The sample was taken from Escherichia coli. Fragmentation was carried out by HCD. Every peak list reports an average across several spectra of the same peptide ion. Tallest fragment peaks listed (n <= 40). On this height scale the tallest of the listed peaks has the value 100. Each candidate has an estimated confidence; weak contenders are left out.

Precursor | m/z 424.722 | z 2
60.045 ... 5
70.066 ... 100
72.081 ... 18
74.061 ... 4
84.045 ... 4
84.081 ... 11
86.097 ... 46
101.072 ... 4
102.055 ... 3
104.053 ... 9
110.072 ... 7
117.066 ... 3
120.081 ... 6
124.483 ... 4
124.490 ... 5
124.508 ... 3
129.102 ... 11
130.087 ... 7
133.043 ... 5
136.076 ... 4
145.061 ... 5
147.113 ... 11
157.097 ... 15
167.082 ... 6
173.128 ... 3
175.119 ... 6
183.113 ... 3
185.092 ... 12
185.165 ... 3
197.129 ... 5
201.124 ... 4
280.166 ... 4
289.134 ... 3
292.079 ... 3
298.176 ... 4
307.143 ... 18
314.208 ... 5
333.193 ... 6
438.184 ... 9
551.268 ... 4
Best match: PSLLMC[+57.0215]K
Certainty: 0.99
Intensity explained: 76% | Source protein: Transketolase 1 (tktA, P27302) | Location: 238-244
Marked peaks:
ion	m/z
imm. P	70.066
imm. L/I	86.097
y2	307.143
a2	157.097
b2	185.092
y1	147.113
imm. K-17	84.081
y1-18	129.102
y3	438.184
imm. M	104.053
y1-17	130.087
b2-18	167.082
int(SLL)	314.208
imm. C(cam)	133.043
imm. S	60.045
b3	298.176
int(SL)	201.124
y4	551.268
b3-18	280.166
int(MC[+57.0215])	292.079
int(SL-18)	183.113
y2-18	289.134
int(SL-28)	173.128